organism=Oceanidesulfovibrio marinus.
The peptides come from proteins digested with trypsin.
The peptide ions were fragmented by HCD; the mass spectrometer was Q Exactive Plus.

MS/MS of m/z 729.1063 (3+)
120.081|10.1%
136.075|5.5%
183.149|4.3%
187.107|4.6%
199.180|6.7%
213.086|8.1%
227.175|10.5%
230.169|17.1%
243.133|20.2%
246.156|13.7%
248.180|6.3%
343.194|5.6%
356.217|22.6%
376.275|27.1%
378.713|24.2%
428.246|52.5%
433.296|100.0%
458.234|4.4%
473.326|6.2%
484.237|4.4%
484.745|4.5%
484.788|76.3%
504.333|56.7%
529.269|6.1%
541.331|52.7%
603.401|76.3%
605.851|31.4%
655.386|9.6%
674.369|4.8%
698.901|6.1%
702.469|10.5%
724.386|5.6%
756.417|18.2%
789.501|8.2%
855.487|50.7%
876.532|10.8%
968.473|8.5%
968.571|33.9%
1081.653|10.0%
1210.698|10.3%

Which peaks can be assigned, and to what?
187.107: VS internal, 199.180: LL-CO internal, 227.175: LL internal, 230.169: intact tag, 243.133: LE internal, 356.217: LLE internal, 376.275: y1, 433.296: y2, 504.333: y3, 603.401: y4, 702.469: y5, 756.417: b5, 789.501: y6, 855.487: b6, 876.532: y7, 968.571: b7, 1081.653: b8, 1210.698: b9

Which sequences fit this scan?
  (tmt)-QVNNAVLLEVSSVVAGK(tmt), almost certain

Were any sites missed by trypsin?
Missed cleavages: none.

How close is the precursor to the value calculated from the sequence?
The m/z should be 729.1034 in theory, so the error is +4.0 ppm.